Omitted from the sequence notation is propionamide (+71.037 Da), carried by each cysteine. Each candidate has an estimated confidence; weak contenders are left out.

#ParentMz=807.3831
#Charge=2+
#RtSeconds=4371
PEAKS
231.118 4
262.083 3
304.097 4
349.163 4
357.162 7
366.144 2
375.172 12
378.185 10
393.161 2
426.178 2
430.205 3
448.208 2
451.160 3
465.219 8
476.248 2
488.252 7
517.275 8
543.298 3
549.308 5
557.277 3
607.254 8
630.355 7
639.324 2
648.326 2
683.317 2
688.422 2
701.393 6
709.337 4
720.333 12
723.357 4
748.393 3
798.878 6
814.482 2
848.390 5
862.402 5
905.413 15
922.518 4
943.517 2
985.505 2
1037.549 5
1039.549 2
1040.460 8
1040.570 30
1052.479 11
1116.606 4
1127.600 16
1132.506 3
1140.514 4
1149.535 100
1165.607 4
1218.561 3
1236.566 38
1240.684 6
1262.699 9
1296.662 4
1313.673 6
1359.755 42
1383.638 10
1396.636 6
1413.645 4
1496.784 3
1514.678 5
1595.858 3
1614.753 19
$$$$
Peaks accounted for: 349.163 y2, 607.254 y4, 720.333 y5, 848.390 y6, 905.413 y7, 1052.479 y8, 1149.535 y9, 1236.566 y10, 1383.638 y11, 1514.678 y12, 231.118 b2, 378.185 b3, 465.219 b4, 709.337 b6, 1132.506 y9-17, 1218.561 y10-18, 683.317 y11-18^2+, 304.097 internal EC, 430.205 internal PFGQ
Best match: VMFSPFGQIEECR
Conf.: 0.99
Could also be: none close
Mods: only the fixed ones | Elemental formula: C71H108N18O21S2 | Calculated monoisotopic mass: 1612.7378 Da | Precursor error: +8.6 ppm | Intensity explained: 47% | Cleavages seen: 10 of 12 | Organism: Homo sapiens | Order not shown by the fragments: C12-R13

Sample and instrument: organism=Homo sapiens. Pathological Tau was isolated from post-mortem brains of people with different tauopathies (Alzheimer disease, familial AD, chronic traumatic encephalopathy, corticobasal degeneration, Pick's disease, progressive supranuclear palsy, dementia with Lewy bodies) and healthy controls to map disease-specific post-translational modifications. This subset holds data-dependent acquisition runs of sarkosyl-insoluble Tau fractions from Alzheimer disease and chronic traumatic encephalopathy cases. Experimental condition: material: cerebral cortex; clinical group: chronic traumatic encephalopathy; extract: sarkosyl-insoluble fraction. Proteins were cut into peptides with trypsin. The experiment used timsTOF Pro as its mass spectrometer.